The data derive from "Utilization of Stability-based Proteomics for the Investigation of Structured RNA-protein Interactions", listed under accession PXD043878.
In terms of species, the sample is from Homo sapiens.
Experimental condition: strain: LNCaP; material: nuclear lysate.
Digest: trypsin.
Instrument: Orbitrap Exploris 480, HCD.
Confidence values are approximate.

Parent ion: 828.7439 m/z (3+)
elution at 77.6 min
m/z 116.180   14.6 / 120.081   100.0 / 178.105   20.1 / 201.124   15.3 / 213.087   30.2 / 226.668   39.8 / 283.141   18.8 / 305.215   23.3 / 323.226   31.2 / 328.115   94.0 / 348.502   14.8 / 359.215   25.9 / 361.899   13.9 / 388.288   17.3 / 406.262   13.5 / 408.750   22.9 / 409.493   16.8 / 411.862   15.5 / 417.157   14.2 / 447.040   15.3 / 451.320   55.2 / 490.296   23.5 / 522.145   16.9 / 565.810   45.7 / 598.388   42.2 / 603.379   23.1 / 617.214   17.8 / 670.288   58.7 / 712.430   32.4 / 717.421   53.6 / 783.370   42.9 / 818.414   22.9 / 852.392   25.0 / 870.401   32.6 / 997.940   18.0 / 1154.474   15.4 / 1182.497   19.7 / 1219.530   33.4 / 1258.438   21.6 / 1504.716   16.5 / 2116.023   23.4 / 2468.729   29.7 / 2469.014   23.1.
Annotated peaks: 451.320 = y1, 598.388 = y2, 712.430 = y3, 406.262 = b1, 670.288 = b3, 783.370 = b4, 870.401 = b5, 1219.530 = b8, 852.392 = b5-H2O, 328.115 = internal-DPD, 120.081 = immonium F, 305.215 = cleaved tag
Proposed peptide: [TMTpro]-TC[Methylthio]DISFSDPDDLLNFK[TMTpro] (99%)
Molecular formula: C97[13C]14H172N20[15N]4O35S2
Precursor mass error: -4.5 ppm
Intensity explained: 44%
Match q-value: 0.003
Neutral mass: 2483.210 Da